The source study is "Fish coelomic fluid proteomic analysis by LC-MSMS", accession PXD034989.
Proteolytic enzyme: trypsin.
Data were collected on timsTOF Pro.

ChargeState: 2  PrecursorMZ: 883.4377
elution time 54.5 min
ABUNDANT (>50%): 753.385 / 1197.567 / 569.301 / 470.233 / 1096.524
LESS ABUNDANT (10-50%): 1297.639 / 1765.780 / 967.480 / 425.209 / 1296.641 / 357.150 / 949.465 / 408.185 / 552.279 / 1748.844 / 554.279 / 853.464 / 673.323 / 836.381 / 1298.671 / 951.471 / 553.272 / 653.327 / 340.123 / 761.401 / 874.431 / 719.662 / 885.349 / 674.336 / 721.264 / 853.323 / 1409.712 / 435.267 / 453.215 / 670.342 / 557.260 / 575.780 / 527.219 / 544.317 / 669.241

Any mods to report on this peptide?
No, none.

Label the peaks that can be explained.
553.272	y4
753.385	y6
967.480	y8
1096.524	y9
1197.567	y10
1296.641	y11
1409.712	y12
357.150	b3
470.233	b4
569.301	b5
670.342	b6
949.465	y8-H2O
340.123	b3-NH3
552.279	b5-NH3
653.327	b6-NH3
874.431	precursor-H2O++
1297.639	y11 iso1

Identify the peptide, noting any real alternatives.
NNQIVTEDVSLSQYR
How sure: secure
Alternatives: none